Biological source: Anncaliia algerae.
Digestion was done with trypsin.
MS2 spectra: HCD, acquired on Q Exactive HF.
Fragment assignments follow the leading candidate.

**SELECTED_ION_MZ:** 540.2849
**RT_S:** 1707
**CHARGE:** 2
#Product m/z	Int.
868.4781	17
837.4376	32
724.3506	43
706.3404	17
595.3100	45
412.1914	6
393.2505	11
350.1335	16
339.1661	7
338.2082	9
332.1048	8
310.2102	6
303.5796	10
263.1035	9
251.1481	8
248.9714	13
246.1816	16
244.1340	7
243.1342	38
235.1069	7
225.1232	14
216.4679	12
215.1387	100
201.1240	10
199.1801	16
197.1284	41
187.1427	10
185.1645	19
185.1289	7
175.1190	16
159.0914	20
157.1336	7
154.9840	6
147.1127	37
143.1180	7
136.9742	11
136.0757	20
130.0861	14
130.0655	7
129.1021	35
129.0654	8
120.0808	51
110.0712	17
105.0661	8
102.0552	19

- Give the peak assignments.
  147.1127	y1 +K
246.1816	y2 +V
393.2505	y3 +F
595.3100	y5 +SD
724.3506	y6 +E
837.4376	y7 +L
243.1342	b2 +EL
129.1021	y1-H2O
130.0861	y1-NH3
706.3404	y6-H2O
225.1232	b2-H2O
338.2082	b3-H2O
102.0552	a1
215.1387	a2
235.1069	internal DF-CO
263.1035	internal DF
350.1335	internal SDF
120.0808	imm. F

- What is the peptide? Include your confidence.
  ELLESDFVK (99%)

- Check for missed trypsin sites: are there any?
  No missed cleavages.